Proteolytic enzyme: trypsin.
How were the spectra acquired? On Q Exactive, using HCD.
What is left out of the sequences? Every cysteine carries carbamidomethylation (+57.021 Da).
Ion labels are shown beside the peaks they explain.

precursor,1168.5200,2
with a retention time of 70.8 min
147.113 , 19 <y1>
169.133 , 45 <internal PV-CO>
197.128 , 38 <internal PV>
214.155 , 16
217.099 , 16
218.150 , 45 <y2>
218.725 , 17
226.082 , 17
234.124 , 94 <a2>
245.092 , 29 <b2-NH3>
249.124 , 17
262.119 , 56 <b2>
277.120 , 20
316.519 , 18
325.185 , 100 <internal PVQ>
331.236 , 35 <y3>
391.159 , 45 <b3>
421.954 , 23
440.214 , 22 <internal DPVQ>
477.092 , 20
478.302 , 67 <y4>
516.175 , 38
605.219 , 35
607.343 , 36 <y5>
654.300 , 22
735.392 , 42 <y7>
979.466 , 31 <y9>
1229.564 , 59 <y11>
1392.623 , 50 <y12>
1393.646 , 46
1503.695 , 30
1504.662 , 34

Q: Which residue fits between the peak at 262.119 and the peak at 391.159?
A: Subtraction gives 129.040, which matches the residue mass of glutamate (E) (129.043).

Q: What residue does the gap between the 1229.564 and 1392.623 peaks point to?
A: Gap of 163.059 observed, consistent with residue mass 163.063 for tyrosine (Y).

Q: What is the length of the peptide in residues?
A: Peptide length = 20 residues.

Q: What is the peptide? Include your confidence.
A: NFENDPVQYSYDEGAEFLAK
Probability: 0.99
Alternative assignments: none

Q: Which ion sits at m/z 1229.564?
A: At m/z 1229.564: y11, corresponding to the last 11 residues (SYDEGAEFLAK), charge 1+.

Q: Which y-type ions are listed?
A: y1, y2, y3, y4, y5, y7, y9, y11 and y12.

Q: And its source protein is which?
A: alpha-glucosidase (MMYC01_206662, A0A175VX48), residues 384 to 403.

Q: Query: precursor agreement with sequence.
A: m/z calculated: 1168.5213. Resulting error: -1.1 ppm.